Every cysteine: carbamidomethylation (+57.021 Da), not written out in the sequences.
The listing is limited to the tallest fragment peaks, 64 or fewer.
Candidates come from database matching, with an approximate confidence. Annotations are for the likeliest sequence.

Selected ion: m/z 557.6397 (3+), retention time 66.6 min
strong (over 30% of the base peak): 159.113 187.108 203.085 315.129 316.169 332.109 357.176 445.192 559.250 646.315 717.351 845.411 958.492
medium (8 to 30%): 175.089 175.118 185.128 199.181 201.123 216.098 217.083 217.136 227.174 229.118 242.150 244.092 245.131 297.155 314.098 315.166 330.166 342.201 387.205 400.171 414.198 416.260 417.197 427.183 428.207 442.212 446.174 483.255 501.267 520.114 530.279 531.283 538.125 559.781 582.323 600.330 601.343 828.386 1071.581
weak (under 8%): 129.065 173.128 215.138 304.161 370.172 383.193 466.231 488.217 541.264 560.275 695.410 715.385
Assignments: y1 +R at 175.118; y3 +QL at 416.260; y4 +D at 531.283; y5 +D at 646.315; y6 +A at 717.351; y7 +Q at 845.411; y8 +L at 958.492; y9 +I at 1071.581; b2 +SV at 187.108; b5 +VSQ at 501.267; b6 +V at 600.330; y7-NH3 at 828.386; y7-H2O²⁺ at 414.198; b5-H2O at 483.255; b6-H2O at 582.323; b7-H2O at 695.410; a2 at 159.113; int. VSQ-H2O at 297.155; int. QAD at 315.129; int. VSQ at 315.166; int. DQL at 357.176
Leading candidate: SVVSQVILQADDQLR
How sure: 99%
Mods: none
Theoretical neutral mass: 1669.8999 Da
Precursor mass error: -1.6 ppm
Protein match: Allophycocyanin subunit alpha-B (apcD, P72870)
Order not shown by the fragments: S1-V2, V3-Q5, Q13-L14

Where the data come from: Sample source (organism): Synechocystis sp. PCC 6803 substr. GT-S. Experimental condition: treatment: BS3 chemical cross-linking. The digest was prepared with trypsin. Data were collected on Q Exactive HF.